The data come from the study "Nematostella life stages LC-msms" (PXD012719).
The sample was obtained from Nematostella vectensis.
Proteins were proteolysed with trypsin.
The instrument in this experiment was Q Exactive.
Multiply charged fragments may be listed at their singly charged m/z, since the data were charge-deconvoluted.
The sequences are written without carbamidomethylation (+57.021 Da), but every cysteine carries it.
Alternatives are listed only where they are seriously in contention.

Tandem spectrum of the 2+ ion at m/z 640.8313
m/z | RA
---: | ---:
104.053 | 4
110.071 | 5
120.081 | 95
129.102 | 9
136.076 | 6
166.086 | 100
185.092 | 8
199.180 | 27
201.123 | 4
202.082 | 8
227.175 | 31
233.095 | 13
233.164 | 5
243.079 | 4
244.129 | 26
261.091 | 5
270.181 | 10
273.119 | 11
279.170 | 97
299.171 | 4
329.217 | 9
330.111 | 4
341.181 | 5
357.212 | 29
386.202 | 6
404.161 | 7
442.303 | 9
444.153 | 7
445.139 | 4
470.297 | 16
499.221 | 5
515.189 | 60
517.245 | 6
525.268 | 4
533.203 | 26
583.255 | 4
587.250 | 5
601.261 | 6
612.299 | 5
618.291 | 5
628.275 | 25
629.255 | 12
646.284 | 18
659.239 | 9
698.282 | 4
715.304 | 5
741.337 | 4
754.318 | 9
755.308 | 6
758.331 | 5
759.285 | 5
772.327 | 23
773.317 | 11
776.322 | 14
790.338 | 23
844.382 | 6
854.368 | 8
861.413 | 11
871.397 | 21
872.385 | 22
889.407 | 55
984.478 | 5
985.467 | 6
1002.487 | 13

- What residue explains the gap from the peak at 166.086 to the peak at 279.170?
  The peaks are 113.084 apart, matching leucine or isoleucine (L/I) with residue mass 113.084.

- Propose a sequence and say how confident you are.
  1. EMSNAISGVILF [very strong]

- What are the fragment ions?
  y1 +F 166.086; y2 +L 279.170; b2 +EM 261.091; b5 +SNA 533.203; b6 +I 646.284; b8 +SG 790.338; b9 +V 889.407; b10 +I 1002.487; b2-H2O 243.079; b3-H2O 330.111; b4-H2O 444.153; b4-NH3 445.139; b5-H2O 515.189; b6-H2O 628.275; b6-NH3 629.255; b7-H2O 715.304; b8-H2O 772.327; b8-NH3 773.317; b9-H2O 871.397; b9-NH3 872.385; b10-H2O 984.478; b10-NH3 985.467; a2 233.095; a6 618.291; a9 861.413; internal IL-CO 199.180; internal IS 201.123; internal SN 202.082; internal IL 227.175; internal SGV 244.129; internal GVI 270.181; internal SNA 273.119; internal NAI 299.171; internal ISGV 357.212; internal SNAI 386.202; internal MSNA 404.161; M immonium 104.053; F immonium 120.081